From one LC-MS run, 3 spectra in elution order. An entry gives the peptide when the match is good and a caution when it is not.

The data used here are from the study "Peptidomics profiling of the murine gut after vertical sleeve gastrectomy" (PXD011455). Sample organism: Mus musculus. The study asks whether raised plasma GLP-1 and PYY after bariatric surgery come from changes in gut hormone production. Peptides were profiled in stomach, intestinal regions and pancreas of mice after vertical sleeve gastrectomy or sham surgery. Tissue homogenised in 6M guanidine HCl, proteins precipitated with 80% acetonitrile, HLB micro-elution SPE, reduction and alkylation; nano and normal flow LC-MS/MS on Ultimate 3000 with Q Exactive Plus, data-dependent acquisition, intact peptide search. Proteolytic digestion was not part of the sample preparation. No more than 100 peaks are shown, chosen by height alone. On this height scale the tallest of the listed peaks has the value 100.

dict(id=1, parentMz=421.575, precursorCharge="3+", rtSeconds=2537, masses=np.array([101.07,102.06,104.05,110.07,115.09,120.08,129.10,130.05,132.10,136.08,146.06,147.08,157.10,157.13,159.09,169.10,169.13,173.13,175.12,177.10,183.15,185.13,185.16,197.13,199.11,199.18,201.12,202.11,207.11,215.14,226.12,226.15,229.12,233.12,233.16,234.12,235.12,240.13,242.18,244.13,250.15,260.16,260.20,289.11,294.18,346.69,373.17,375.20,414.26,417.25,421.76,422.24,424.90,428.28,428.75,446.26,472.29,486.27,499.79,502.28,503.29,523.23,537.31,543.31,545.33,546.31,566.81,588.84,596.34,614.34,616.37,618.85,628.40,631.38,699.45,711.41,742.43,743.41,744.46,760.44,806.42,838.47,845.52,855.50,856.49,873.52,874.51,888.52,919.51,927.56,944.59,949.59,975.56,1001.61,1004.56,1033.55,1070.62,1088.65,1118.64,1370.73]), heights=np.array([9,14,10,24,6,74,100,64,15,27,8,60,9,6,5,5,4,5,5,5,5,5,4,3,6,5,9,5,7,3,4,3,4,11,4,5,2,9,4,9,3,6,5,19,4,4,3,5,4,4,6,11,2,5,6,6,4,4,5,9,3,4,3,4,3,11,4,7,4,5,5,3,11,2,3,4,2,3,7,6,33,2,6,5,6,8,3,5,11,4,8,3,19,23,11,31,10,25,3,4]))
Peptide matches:
1) SGVEKLKNFLQ: 0.95
Elemental formula: C57H95N15O17 | Share of listed intensity explained: 29% | Bond coverage: 7 of 10 | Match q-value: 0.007
Peak annotations: 101.07 = immonium Q, 102.06 = immonium E, 120.08 = immonium F, 130.05 = y1-NH3, 147.08 = y1, 226.12 = b3-H2O, 244.13 = b3, 260.16 = y2, 373.17 = b4, 375.20 = int(NFL), 428.75 = b8²⁺, 502.28 = b9²⁺, 596.34 = b6-H2O, 614.34 = b6, 838.47 = b8-H2O, 856.49 = b8, 873.52 = y7-NH3, 1118.64 = y9

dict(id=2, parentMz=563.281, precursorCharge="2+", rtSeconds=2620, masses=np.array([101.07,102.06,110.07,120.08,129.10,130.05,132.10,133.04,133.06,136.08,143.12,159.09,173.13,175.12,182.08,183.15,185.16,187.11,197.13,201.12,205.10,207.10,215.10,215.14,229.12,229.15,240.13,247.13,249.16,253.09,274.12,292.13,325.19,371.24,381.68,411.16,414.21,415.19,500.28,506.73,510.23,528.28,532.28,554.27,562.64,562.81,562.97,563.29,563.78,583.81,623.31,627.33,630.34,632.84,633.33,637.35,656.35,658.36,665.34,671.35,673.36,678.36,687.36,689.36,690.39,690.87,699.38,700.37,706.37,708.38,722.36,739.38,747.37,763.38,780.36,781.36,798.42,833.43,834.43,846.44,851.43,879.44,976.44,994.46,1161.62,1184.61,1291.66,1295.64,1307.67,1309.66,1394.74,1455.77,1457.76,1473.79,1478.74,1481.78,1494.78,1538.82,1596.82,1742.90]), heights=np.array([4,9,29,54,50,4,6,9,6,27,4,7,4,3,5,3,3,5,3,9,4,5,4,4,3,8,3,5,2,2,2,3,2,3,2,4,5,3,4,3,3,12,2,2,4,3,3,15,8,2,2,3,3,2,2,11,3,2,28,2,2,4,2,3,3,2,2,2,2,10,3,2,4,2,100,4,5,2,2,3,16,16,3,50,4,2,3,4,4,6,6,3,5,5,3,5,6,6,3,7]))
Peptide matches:
1) PAGPGGSQQVDL: 0.45
2) SGEQLHQVDL: 0.10
Peak annotations for the first candidate: 132.10 = y1, 229.12 = y2-H2O, 247.13 = y2, 554.27 = prec-H2O²⁺, 689.36 = y6, 780.36 = b9, 851.43 = a10, 879.44 = b10, 976.44 = b11-H2O, 994.46 = b11

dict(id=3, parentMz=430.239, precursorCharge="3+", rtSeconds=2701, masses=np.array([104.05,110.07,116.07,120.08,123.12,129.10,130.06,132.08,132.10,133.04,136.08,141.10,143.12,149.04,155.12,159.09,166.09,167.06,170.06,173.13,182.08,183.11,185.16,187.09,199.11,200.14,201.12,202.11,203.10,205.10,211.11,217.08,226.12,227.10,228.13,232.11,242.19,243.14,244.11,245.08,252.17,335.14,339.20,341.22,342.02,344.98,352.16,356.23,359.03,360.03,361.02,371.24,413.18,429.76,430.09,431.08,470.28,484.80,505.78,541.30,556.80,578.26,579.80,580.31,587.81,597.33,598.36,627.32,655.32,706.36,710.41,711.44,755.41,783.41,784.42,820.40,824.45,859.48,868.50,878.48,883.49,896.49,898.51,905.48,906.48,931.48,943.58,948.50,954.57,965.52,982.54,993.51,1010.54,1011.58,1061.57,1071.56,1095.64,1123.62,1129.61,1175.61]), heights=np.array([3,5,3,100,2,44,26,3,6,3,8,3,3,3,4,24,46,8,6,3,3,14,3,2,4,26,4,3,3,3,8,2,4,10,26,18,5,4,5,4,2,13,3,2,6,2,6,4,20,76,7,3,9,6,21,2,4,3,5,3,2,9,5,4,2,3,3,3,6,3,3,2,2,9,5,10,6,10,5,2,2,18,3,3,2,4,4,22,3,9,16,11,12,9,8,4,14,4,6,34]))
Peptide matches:
1) INLKNKPEWF: 0.99
Elemental formula: C62H93N15O15 | Share of listed intensity explained: 38% | Bond coverage: 8 of 9 | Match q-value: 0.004
Peak annotations: 120.08 = immonium F, 159.09 = immonium W, 166.09 = y1, 200.14 = a2, 211.11 = b2-NH3, 228.13 = b2, 341.22 = b3, 352.16 = y2, 356.23 = b6²⁺, 371.24 = int(KNK), 413.18 = int(PEW), 578.26 = y4, 579.80 = y9-NH3²⁺, 706.36 = y5, 711.44 = b6, 820.40 = y6, 931.48 = y7-NH3, 948.50 = y7, 1061.57 = y8, 1123.62 = b9, 1175.61 = y9